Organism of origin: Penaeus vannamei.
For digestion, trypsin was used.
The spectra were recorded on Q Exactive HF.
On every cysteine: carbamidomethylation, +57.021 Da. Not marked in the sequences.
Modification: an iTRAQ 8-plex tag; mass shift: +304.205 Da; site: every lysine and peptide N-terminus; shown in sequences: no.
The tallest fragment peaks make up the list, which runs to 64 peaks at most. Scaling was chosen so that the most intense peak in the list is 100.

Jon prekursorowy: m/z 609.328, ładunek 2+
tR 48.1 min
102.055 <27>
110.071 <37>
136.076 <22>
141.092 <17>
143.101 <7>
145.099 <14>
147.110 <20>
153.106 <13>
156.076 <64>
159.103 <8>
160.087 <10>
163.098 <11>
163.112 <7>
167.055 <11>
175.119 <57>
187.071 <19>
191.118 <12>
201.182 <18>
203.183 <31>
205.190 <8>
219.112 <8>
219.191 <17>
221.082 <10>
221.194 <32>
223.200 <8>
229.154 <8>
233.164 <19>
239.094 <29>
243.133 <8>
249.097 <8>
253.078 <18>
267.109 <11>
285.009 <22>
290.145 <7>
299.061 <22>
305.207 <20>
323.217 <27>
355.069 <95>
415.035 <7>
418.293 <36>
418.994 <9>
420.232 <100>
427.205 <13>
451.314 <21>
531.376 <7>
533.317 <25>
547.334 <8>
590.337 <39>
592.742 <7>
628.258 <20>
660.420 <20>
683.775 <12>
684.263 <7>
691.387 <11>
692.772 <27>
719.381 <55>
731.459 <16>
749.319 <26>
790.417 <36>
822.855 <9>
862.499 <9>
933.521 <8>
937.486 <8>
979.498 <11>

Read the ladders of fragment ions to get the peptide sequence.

Charge 2+ and m/z 609.328 put the neutral mass of the precursor at 1216.641 Da.

The b ions, taken from the N-terminus, build up from a proton (1.007):
b1 418.293: +417.286 = L/I with the terminal +304.21
b2 531.376: +113.083 = L/I
b3 660.420: +129.044 = E
b4 731.459: +71.039 = A
b5 862.499: +131.040 = M
b6 933.521: +71.022 = A
Subtracting water and the last b ion from MH+: 266.12 = a mass that would fit E + H

What the steps support is LLEAMA<266.12>; they leave the rest open. L = Leu or Ile.

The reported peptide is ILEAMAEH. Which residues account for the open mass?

266.12 = EH (calculated 266.102)
Its calculated mass is 1216.643 Da, and the precursor gives 1216.641.

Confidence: 0.99
Identified fragments:
  102.055 immonium E
  110.071 immonium H
  156.076 y1
  267.109 y2-18
  418.293 b1
  531.376 b2
  660.420 b3
  731.459 b4
  862.499 b5
  933.521 b6